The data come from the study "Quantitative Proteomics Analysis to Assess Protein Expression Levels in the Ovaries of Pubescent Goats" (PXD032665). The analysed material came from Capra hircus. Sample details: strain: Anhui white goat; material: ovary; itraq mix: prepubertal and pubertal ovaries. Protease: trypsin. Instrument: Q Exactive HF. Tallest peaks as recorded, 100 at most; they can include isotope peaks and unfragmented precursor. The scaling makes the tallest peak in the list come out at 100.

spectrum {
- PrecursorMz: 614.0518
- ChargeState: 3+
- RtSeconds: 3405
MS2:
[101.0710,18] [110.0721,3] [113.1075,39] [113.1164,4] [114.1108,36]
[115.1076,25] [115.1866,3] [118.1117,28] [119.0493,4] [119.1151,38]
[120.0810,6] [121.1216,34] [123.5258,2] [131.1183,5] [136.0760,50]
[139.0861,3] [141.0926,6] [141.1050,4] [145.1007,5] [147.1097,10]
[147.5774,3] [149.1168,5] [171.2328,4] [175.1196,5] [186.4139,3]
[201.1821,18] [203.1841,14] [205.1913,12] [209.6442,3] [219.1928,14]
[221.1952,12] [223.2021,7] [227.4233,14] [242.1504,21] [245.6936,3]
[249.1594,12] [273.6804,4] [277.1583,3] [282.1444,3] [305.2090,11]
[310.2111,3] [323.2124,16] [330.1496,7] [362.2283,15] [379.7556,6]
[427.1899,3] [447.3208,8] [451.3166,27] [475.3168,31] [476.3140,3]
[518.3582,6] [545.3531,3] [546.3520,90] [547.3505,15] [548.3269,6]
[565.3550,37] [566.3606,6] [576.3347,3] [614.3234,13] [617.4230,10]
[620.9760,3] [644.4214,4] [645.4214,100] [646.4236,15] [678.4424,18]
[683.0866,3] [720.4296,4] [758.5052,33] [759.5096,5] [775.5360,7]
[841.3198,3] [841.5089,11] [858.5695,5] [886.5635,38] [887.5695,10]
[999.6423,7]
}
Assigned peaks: y(1) +K(+304.21) 451.32, y(2) +N 565.36, y(3) +I 678.44, y(4) +Y 841.51, b(2) +(+304.21)-GL 475.32, b(3) +A 546.35, b(4) +V 645.42, b(5) +L 758.51, b(6) +Q 886.56, b(7) +L 999.64, y(2)-H2O 547.35, y(2)-NH3 548.33, a(2) 447.32, a(3) 518.36, a(4) 617.42, a(6) 858.57, int LQ 242.15, imm(Q) 101.07, imm(Y) 136.08, cleaved tag 305.21, reporter ion 113.11, reporter ion 113.12, reporter ion 114.11, reporter ion 115.11, reporter ion 118.11, reporter ion 119.12, reporter ion 121.12, y(2)+i 566.36, b(4)+i 646.42, b(5)+i 759.51, b(6)+i 887.57
Peptide call: (+304.21)-GLAVLQLYINK(+304.21)
Reliability: high
Molecular formula: C72[13C]14H146N20[15N]2O21; Theoretical neutral mass: 1839.1443 Da; Intensity explained: 73%; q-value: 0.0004; Precursor neutral mass: 1839.134 Da; Order not shown by the fragments: G1-L2